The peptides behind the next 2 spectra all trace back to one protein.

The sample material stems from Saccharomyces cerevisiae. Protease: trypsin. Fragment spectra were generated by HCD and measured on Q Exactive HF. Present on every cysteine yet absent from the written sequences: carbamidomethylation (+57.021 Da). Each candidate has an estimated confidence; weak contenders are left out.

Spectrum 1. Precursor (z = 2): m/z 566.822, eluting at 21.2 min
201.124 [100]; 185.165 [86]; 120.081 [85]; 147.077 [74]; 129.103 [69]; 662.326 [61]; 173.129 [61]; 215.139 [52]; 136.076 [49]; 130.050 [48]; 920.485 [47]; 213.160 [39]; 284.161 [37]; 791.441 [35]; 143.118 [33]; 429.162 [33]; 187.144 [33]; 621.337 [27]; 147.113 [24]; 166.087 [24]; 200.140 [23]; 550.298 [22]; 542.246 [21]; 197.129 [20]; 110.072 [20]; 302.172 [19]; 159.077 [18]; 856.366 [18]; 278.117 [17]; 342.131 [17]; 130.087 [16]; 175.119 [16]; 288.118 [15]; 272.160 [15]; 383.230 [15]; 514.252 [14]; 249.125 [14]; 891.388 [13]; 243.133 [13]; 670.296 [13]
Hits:
1. VIEGLAGAQFK, confident
Peak identities: 147.113 y1+ | 550.298 y5+ | 621.337 y6+ | 791.441 y8+ | 920.485 y9+ | 213.160 b2+ | 129.103 y1-H2O+ | 130.087 y1-NH3+ | 185.165 a2+ | 120.081 imm F

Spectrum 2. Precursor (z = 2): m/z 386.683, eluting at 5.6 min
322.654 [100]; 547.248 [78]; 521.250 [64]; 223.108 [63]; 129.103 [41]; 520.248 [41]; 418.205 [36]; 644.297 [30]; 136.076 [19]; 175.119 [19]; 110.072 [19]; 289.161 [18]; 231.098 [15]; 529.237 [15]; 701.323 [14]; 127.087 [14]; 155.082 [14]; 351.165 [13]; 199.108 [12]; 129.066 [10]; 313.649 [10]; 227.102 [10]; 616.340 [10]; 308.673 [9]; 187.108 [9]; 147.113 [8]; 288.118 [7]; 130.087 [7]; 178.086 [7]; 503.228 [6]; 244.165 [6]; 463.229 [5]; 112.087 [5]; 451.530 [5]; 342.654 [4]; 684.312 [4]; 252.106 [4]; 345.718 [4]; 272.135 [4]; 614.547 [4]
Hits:
1. AGPEENR, confident
Peak identities: 175.119 y1+ | 289.161 y2+ | 418.205 y3+ | 547.248 y4+ | 644.297 y5+ | 322.654 y5++ | 701.323 y6+ | 351.165 y6++ | 129.066 b2+ | 272.135 y2-NH3+ | 529.237 y4-H2O+ | 313.649 y5-H2O++ | 342.654 y6-NH3++ | 127.087 internal GP-CO | 155.082 internal GP | 199.108 internal PE-CO | 227.102 internal PE | 112.087 imm R-NH3

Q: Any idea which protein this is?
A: Acetyl-CoA hydrolase (ACH1, P32316).

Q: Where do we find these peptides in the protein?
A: AGPEENR (77-83), VIEGLAGAQFK (285-295).

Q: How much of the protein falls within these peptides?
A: 18 of 526 residues covered (3%).